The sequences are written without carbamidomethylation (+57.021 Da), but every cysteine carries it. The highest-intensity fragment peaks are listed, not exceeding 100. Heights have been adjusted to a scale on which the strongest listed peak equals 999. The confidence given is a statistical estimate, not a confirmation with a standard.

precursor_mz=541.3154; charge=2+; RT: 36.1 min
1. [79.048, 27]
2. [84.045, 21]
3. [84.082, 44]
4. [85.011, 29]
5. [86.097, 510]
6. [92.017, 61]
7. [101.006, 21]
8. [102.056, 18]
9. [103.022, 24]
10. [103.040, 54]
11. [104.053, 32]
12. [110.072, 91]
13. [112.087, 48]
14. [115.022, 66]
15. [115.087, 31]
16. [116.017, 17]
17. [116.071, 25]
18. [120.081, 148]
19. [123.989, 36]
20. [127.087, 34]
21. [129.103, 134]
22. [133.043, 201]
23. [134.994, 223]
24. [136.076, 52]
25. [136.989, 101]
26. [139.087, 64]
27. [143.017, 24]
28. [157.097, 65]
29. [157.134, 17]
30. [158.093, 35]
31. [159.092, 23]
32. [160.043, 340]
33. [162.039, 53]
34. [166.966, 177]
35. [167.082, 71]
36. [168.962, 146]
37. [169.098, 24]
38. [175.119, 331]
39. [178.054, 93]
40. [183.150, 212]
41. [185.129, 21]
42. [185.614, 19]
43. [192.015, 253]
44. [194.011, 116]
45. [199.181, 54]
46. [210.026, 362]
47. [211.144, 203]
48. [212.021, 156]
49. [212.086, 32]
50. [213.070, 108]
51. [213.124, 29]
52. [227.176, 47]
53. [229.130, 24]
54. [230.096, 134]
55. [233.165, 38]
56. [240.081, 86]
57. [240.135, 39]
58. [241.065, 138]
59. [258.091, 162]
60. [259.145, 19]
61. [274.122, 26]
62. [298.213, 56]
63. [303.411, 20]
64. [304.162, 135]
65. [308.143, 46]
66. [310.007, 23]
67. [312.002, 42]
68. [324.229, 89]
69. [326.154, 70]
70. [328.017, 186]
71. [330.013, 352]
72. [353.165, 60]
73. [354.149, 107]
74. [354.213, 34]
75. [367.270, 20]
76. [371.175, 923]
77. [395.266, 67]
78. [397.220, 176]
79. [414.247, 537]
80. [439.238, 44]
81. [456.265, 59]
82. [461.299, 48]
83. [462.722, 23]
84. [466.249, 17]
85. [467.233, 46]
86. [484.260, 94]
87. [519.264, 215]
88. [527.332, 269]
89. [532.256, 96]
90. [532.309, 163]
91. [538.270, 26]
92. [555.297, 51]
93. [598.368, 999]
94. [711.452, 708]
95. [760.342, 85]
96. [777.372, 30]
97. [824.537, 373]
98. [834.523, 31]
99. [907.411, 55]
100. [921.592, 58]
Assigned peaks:
* 86.10 = imm. L/I
* 112.09 = imm. R-NH3
* 133.04 = a1
* 157.13 = internal LA-CO
* 158.09 = y1-NH3
* 169.10 = internal PA
* 175.12 = y1
* 183.15 = internal PL-CO
* 185.13 = internal LA
* 199.18 = internal LL-CO
* 211.14 = internal PL
* 227.18 = internal LL
* 229.13 = y2-NH3
* 230.10 = a2
* 240.08 = b2-H2O
* 240.14 = internal PAA
* 258.09 = b2
* 298.21 = internal LLA
* 324.23 = internal PLL
* 353.17 = b3-H2O
* 371.18 = b3
* 395.27 = internal PLLA
* 397.22 = y4-NH3
* 414.25 = y4
* 456.27 = a4
* 461.30 = y9^2
* 466.25 = b4-H2O
* 484.26 = b4
* 527.33 = y5
* 532.31 = precursor-H2O^2
* 555.30 = b5
* 598.37 = y6
* 711.45 = y7
* 824.54 = y8
* 921.59 = y9
Ranked matches:
1. CPLLAIPAAR 0.99
Chemical formula: C48H84N14O12S
Theoretical neutral mass: 1080.6114 Da
Precursor mass error: +4.5 ppm
Explained intensity: 56%
Cleavages seen: 7 of 9
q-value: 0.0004
Precursor neutral mass: 1080.616 Da

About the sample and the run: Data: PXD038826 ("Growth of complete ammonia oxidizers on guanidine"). This sample is of Candidatus Nitrospira inopinata origin. Protein digestion was performed with trypsin. The spectra come from Q Exactive HF, and fragmentation was by HCD.